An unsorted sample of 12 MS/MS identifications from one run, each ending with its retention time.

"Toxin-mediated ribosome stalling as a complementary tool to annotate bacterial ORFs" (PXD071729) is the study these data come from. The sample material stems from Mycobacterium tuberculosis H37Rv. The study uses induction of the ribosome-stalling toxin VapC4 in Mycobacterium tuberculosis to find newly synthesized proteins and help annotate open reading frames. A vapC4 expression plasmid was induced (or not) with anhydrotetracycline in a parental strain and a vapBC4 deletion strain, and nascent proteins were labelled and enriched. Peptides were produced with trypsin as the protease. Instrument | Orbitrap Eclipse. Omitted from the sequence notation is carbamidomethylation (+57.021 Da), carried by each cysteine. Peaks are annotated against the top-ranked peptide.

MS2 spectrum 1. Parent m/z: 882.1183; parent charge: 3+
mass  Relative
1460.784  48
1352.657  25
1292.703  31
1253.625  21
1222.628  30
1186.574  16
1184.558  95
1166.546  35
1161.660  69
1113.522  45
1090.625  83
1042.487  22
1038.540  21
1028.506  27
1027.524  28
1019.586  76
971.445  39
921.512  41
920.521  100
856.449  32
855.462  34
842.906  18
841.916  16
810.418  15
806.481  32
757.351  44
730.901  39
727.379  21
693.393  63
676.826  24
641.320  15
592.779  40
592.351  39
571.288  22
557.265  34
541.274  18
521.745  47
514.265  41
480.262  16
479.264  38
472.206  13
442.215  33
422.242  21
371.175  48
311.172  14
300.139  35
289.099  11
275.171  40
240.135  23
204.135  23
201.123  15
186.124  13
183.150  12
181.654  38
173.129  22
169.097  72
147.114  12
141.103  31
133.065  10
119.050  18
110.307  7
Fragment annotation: 147.114 y1 +K, 204.135 y2 +G, 275.171 y3 +A, 422.242 y4 +F, 479.264 y5 +G, 240.135 y5²⁺, 592.351 y6 +L, 693.393 y7 +T, 806.481 y8 +L, 920.521 y9 +N, 1019.586 y10 +V, 1090.625 y11 +A, 1161.660 y12 +A, 1292.703 y13 +M, 1460.784 y15 +PA, 730.901 y15²⁺, 571.288 b7, 757.351 b9 +AD, 971.445 b11 +VD, 1042.487 b12 +A, 1113.522 b13 +A, 1184.558 b14 +A, 1352.657 b16 +PA, 186.124 y2-H2O, 1166.546 b14-H2O, 141.103 internal AP-CO, 169.097 internal AP, 300.139 internal PAM, 311.172 internal AAAP, 371.175 internal APAM, 442.215 internal PAMAA
Possible identities:
- LGGQSGAADVDAAAPAMAAVNLTLGFAGK (confidence 99%)
Eluted at 114.0 min

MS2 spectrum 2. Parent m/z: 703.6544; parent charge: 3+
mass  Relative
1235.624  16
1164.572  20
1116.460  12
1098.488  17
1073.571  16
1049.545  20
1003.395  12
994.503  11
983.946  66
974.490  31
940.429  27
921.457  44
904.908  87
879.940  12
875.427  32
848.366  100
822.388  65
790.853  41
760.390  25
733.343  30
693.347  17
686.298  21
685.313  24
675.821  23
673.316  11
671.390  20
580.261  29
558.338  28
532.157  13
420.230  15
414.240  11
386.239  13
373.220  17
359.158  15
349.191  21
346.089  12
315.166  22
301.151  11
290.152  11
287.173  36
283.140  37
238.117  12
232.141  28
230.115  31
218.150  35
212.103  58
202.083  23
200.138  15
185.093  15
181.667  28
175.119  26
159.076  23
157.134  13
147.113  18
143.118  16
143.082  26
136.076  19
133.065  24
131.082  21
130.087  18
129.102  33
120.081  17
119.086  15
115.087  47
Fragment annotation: 147.113 y1 +K, 218.150 y2 +A, 349.191 y3 +M, 420.230 y4 +A, 580.261 y5 +C, 693.347 y6 +L, 822.388 y7 +E, 921.457 y8 +V, 1049.545 y9 +K, 1164.572 y10 +D, 1235.624 y11 +A, 675.821 y12²⁺ +D, 733.343 y13²⁺ +D, 790.853 y14²⁺ +D, 848.366 y15²⁺ +D, 904.908 y16²⁺ +L, 940.429 y17²⁺ +A, 983.946 y18²⁺ +S, 143.082 b2 +AA, 230.115 b3 +S, 301.151 b4 +A, 414.240 b5 +L, 129.102 y1-H2O, 130.087 y1-NH3, 200.138 y2-H2O, 212.103 b3-H2O, 283.140 b4-H2O, 115.087 a2, 386.239 a5, 131.082 internal AS-CO, 159.076 internal AS, 346.089 internal DDD
Possible identities:
- AASALDDDDADKVELCAMAK (confidence 99%)
Looks chimeric with: SGGIVTQEAPIHVSNVM[+15.9949]VVDSDGKPTR/4 at m/z 703.11, with 175.119 y1, 202.083 b3, 315.166 b4, 373.220 y3, 558.338 y5, 875.427 y8, 974.490 y9
Eluted at 71.4 min

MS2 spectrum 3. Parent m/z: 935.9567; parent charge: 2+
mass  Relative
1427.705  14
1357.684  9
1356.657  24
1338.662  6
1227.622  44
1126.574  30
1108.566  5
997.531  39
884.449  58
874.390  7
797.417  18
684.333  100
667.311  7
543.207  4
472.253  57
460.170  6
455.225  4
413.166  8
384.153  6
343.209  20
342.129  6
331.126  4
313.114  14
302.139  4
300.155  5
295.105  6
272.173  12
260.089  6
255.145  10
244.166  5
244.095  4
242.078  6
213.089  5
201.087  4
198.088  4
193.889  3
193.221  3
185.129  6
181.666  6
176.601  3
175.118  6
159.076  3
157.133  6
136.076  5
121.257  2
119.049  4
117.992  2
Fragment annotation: 175.118 y1 +R, 272.173 y2 +P, 343.209 y3 +A, 472.253 y4 +E, 684.333 y6 +PD, 797.417 y7 +I, 884.449 y8 +S, 997.531 y9 +I, 1126.574 y10 +E, 1227.622 y11 +T, 1356.657 y12 +E, 1427.705 y13 +A, 185.129 b2 +LA, 300.155 b3 +D, 255.145 y2-NH3, 455.225 y4-NH3, 667.311 y6-NH3, 1108.566 y10-H2O, 1338.662 y12-H2O, 157.133 a2, 159.076 internal SA, 201.087 internal AE, 213.089 internal PD, 242.078 internal DGS-H2O, 244.095 internal ADG, 260.089 internal DGS, 331.126 internal ADGS, 342.129 internal PDE, 413.166 internal PDEA
Possible identities:
- LADGSAETEISIPDEAPR (confidence 99%)
Eluted at 74.3 min

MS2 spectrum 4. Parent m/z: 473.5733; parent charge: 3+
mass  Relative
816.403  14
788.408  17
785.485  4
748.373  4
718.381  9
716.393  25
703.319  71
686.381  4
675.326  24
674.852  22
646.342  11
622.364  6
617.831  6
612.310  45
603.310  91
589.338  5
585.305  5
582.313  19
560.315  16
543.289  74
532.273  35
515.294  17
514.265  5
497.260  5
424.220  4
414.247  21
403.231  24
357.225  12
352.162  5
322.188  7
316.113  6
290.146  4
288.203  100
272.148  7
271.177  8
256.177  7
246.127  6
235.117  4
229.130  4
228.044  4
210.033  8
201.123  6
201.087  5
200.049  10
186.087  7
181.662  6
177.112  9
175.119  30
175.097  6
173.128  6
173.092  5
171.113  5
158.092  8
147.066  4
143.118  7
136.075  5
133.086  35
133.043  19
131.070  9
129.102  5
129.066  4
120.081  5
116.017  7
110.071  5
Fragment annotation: 175.119 y1 +R, 288.203 y2 +L, 403.231 y3 +D, 532.273 y4 +E, 603.310 y5 +A, 716.393 y6 +L, 256.177 b2 +RV, 357.225 b3 +T, 414.247 b4 +G, 543.289 b5 +E, 272.148 b5²⁺, 703.319 b6 +C, 352.162 b6²⁺, 816.403 b7 +L, 158.092 y1-NH3, 271.177 y2-NH3, 514.265 y4-H2O, 585.305 y5-H2O, 120.081 b2-NH3²⁺, 515.294 a5, 675.326 a6, 788.408 a7, 173.092 internal AE-CO, 173.128 internal VT-CO, 201.087 internal AE, 201.123 internal VT, 316.113 internal AED, 133.043 immonium C(cam)
Possible identities:
- RVTGECLAEDLR (confidence 99%)
Eluted at 59.8 min

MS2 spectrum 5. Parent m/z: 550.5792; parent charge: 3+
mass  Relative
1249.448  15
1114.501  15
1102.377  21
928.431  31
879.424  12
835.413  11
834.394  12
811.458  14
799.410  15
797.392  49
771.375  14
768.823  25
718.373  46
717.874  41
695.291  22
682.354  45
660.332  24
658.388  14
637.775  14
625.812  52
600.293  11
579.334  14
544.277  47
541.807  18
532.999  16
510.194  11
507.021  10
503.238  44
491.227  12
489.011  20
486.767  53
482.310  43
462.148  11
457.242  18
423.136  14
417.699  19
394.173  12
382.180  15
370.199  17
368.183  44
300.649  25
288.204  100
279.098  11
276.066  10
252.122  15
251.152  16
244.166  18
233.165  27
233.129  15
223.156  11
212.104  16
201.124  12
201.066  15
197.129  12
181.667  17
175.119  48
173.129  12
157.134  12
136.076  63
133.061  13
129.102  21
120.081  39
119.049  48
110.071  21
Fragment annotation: 175.119 y1 +R, 288.204 y2 +I, 660.332 y5 +EQD, 797.392 y6 +H, 928.431 y7 +M, 1114.501 y8 +W, 637.775 y9²⁺ +C, 695.291 y10²⁺ +D, 768.823 y11²⁺ +F, 233.165 a2, 423.136 internal FDC, 462.148 internal DCW, 510.194 internal HEQD, 110.071 immonium H, 120.081 immonium F
Possible identities:
- IFDCWMHEQDIR (confidence 99%)
Eluted at 83.7 min

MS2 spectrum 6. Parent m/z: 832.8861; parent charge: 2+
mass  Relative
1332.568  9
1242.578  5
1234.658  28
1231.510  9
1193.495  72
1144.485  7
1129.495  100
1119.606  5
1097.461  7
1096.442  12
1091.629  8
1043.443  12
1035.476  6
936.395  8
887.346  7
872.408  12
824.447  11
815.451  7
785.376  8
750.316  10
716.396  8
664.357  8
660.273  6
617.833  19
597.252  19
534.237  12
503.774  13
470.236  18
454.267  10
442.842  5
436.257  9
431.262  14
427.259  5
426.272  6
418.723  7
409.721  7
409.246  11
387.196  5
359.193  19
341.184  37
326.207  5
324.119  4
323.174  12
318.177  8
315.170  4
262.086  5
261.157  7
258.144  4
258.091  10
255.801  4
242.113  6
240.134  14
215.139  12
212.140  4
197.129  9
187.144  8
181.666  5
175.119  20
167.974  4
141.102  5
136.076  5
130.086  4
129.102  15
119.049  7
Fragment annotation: 175.119 y1 +R, 387.196 y3 +PD, 534.237 y4 +M[+15.9949], 750.316 y6 +TD, 936.395 y8 +SV, 1096.442 y9 +C, 1193.495 y10 +P, 597.252 y10²⁺, 258.144 b3 +GSI, 359.193 b4 +T, 470.236 y4-CH4SO, 785.376 y7-CH4SO, 872.408 y8-CH4SO, 1129.495 y10-CH4SO, 1242.578 y11-CH4SO, 240.134 b3-H2O, 341.184 b4-H2O, 454.267 b5-H2O
Possible identities:
- GSITLPCSVTDM[+15.9949]PDR (confidence 99%)
Eluted at 69.2 min

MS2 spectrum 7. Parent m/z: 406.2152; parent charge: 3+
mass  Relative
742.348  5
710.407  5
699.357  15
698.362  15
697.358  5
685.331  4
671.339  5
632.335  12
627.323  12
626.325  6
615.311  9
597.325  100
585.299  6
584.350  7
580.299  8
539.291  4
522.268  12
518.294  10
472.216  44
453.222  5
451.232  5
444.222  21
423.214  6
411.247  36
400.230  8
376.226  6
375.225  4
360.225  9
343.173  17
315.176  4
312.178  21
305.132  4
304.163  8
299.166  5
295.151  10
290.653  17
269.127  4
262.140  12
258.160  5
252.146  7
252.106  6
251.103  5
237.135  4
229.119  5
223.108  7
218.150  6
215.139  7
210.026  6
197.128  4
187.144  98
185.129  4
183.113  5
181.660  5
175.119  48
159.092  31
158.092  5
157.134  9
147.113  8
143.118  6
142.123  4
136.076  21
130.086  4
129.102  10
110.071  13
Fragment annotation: 175.119 y1 +R, 304.163 y2 +E, 518.294 y4 +LT, 632.335 y5 +N, 343.173 b3 +RGE, 472.216 b4 +E, 585.299 b5 +I, 158.092 y1-NH3, 615.311 y5-NH3, 315.176 a3, 444.222 a4
Possible identities:
- RGEEINLTER (confidence 99%)
Looks chimeric with: AGYAFER/2 at m/z 407.20, with 451.232 y3, 522.268 y4, 685.331 y5, 742.348 y6
Eluted at 44.0 min

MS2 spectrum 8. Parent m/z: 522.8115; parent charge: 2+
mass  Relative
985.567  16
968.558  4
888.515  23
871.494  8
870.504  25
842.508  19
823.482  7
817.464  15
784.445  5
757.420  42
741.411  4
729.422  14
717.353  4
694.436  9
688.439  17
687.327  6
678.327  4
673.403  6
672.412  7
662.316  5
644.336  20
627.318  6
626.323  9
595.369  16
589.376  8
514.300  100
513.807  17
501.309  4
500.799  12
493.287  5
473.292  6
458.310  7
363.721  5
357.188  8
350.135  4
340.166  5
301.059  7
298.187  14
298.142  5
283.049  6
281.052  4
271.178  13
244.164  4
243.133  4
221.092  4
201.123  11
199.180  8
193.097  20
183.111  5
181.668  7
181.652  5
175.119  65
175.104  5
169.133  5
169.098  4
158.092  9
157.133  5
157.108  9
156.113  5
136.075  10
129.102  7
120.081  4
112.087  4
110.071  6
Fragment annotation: 175.119 y1 +R, 688.439 y6, 888.515 y8 +AE, 357.188 b3 +RAE, 644.336 b6 +VTS, 757.420 b7 +L, 870.504 b8 +L, 157.108 y1-H2O, 158.092 y1-NH3, 271.178 y2-NH3, 871.494 y8-NH3, 626.323 b6-H2O, 729.422 a7, 842.508 a8, 513.807 parent-H2O²⁺, 514.300 parent-NH3²⁺, 183.111 internal VT-H2O, 201.123 internal VT, 112.087 immonium R-NH3
Possible identities:
- RAEVTSLLR (confidence 99%)
Eluted at 56.2 min

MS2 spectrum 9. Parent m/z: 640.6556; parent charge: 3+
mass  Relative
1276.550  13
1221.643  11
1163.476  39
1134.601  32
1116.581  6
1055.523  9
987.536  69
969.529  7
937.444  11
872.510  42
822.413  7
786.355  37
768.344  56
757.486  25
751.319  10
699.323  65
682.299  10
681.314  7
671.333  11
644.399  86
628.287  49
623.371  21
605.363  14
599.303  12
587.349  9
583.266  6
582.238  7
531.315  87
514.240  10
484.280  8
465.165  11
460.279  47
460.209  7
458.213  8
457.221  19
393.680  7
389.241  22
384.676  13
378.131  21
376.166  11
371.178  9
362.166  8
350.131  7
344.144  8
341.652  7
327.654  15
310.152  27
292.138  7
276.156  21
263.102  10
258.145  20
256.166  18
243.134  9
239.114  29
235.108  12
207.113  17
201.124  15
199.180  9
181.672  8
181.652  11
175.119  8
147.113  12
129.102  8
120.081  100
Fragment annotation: 147.113 y1 +K, 276.156 y2 +E, 389.241 y3 +L, 460.279 y4 +A, 531.315 y5 +A, 644.399 y6 +L, 757.486 y7 +L, 872.510 y8 +D, 987.536 y9 +D, 1134.601 y10 +F, 1221.643 y11 +S, 239.114 b2 +TH, 310.152 b3 +A, 457.221 b4 +F, 514.240 b5 +G, 628.287 b6 +N, 699.323 b7 +A, 786.355 b8 +S, 393.680 b8²⁺, 1163.476 b11 +FDD, 582.238 b11²⁺, 1276.550 b12 +L, 129.102 y1-H2O, 258.145 y2-H2O, 969.529 y9-H2O, 1116.581 y10-H2O, 292.138 b3-H2O, 681.314 b7-H2O, 682.299 b7-NH3, 341.652 b7-NH3²⁺, 768.344 b8-H2O, 384.676 b8-H2O²⁺, 458.213 b9-H2O²⁺, 207.113 internal SF-CO, 235.108 internal SF, 243.134 internal LE, 256.166 internal LAA, 263.102 internal FD, 344.144 internal DDL, 378.131 internal FDD, 465.165 internal SFDD, 120.081 immonium F
Possible identities:
- THAFGNASFDDLLAALEK (confidence 99%)
Eluted at 109.7 min

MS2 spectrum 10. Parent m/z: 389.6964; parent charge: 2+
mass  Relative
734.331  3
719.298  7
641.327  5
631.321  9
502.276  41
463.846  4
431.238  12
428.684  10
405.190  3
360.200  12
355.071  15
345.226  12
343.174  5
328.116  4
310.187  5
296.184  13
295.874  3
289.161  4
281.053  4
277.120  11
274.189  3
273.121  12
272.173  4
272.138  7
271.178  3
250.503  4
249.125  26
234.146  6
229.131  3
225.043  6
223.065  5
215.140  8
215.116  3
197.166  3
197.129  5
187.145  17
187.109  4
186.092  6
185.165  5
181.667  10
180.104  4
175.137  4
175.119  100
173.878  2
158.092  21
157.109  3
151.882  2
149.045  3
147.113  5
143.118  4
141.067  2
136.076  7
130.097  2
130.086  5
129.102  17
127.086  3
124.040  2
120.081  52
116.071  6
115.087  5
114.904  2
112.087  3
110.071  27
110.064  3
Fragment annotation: 175.119 y1 +R, 289.161 y3 +GG, 360.200 y4 +A, 431.238 y5 +A, 502.276 y6 +A, 631.321 y7 +E, 277.120 b2 +FE, 157.109 y1-H2O, 158.092 y1-NH3, 215.116 y2-NH3, 272.138 y3-NH3, 343.174 y4-NH3, 249.125 a2, 112.087 immonium R-NH3, 120.081 immonium F
Possible identities:
- FEAAAGGR (confidence 99%)
Eluted at 24.9 min

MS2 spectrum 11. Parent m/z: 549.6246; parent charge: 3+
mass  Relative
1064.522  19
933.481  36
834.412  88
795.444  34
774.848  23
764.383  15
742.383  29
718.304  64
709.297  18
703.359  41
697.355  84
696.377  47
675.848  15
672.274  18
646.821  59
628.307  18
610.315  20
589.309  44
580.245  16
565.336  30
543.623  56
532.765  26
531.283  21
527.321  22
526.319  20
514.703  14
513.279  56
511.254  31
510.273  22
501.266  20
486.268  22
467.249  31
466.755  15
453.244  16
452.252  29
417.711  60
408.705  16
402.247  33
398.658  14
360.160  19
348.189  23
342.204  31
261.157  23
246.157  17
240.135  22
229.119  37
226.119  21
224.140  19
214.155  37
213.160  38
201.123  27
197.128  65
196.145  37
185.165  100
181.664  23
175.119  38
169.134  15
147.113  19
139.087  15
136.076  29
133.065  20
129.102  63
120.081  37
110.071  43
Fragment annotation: 147.113 y1 +K, 261.157 y2 +N, 348.189 y3 +S, 511.254 y4 +Y, 610.315 y5 +V, 697.355 y6 +S, 834.412 y7 +H, 417.711 y7²⁺, 933.481 y8 +V, 467.249 y8²⁺, 1064.522 y9 +M, 532.765 y9²⁺, 589.309 y10²⁺ +L, 646.821 y11²⁺ +D, 703.359 y12²⁺ +L, 129.102 y1-H2O, 408.705 y7-H2O²⁺, 224.140 b2-H2O, 452.252 b4-H2O, 565.336 b5-H2O, 696.377 b6-H2O, 795.444 b7-H2O, 466.755 b8-H2O²⁺, 510.273 b9-H2O²⁺, 214.155 a2, 543.623 parent-H2O³⁺, 201.123 internal LD-CO, 229.119 internal LD, 342.204 internal LLD, 360.160 internal DLM, 110.071 immonium H, 136.076 immonium Y
Possible identities:
- QLLDLMVHSVYSNK (confidence 99%)
Eluted at 94.6 min

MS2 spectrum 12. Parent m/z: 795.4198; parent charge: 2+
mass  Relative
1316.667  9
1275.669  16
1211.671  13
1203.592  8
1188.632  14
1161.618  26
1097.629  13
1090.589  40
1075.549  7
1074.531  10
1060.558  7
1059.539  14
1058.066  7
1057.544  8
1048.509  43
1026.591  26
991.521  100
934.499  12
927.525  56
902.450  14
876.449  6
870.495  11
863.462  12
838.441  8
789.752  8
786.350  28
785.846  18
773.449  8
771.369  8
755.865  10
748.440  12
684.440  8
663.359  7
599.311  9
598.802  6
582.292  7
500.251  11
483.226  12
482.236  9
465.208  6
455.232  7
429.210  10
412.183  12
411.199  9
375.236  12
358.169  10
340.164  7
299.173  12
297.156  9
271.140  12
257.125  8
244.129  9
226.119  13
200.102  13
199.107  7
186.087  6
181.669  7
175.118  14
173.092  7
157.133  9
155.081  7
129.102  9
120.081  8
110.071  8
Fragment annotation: 175.118 y1 +R, 375.236 y3 +SL, 748.440 y6 +LM[+15.9949]I, 863.462 y7 +D, 934.499 y8 +A, 991.521 y9 +G, 1090.589 y10 +V, 1161.618 y11 +A, 1275.669 y12 +N, 244.129 b3 +AAT, 429.210 b5 +AN, 599.311 b7 +AV, 684.440 y6-CH4SO, 927.525 y9-CH4SO, 1026.591 y10-CH4SO, 1097.629 y11-CH4SO, 1211.671 y12-CH4SO, 226.119 b3-H2O, 297.156 b4-H2O, 411.199 b5-H2O, 412.183 b5-NH3, 482.236 b6-H2O, 582.292 b7-NH3, 155.081 internal AT-H2O, 173.092 internal AT, 186.087 internal AN, 257.125 internal ANA, 299.173 internal AVGA, 358.169 internal ATAN
Possible identities:
- AATANAVGADLM[+15.9949]ISLR (confidence 99%)
Eluted at 87.5 min